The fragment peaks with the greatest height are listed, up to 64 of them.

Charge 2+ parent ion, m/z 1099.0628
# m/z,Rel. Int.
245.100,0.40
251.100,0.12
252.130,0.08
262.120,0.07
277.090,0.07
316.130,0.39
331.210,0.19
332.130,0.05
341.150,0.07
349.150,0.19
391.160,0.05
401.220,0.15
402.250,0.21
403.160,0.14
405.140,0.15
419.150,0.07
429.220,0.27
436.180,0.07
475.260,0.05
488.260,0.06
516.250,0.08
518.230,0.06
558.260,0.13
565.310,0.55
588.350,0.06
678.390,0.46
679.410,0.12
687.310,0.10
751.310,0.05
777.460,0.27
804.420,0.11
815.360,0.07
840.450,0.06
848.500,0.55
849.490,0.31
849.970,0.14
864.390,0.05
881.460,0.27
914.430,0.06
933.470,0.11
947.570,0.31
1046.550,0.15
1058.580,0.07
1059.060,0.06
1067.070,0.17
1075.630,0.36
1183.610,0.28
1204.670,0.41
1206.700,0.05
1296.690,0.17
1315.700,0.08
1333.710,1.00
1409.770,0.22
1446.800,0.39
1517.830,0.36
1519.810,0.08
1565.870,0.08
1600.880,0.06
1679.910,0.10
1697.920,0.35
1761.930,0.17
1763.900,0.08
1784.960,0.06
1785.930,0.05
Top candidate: GQYSPM[Oxidation]AIEEQVAVIYAGVR (prob. 75%); alternatively GQYSP[Oxidation]MAIEEQVAVIYAGVR (prob. 10%)
Localization is not certain.
Neutral mass: 2196.111 Da
Fragment annotation (best match): 331.210 is y3 | 332.130 is b3-NH3 | 349.150 is b3 | 402.250 is y4 | 419.150 is b4-NH3 | 429.220 is internal PM[Oxidation]AI | 436.180 is b4 | 558.260 is internal PM[Oxidation]AIE | 565.310 is y5 | 678.390 is y6 | 687.310 is b7-CH4SO | 751.310 is b7 | 777.460 is y7 | 848.500 is y8 | 864.390 is b8 | 881.460 is y16^2 | 947.570 is y9 | 1075.630 is y10 | 1204.670 is y11 | 1315.700 is y12-H2O | 1333.710 is y12 | 1446.800 is y13 | 1517.830 is y14 | 1600.880 is y15-CH4SO | 1697.920 is y16-CH4SO | 1761.930 is y16 | 1784.960 is y17-CH4SO

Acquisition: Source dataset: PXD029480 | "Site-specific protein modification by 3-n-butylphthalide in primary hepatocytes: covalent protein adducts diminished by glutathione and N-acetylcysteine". organism=Rattus norvegicus. Peptides were generated by digestion with trypsin. The measurements were made on Q Exactive HF-X.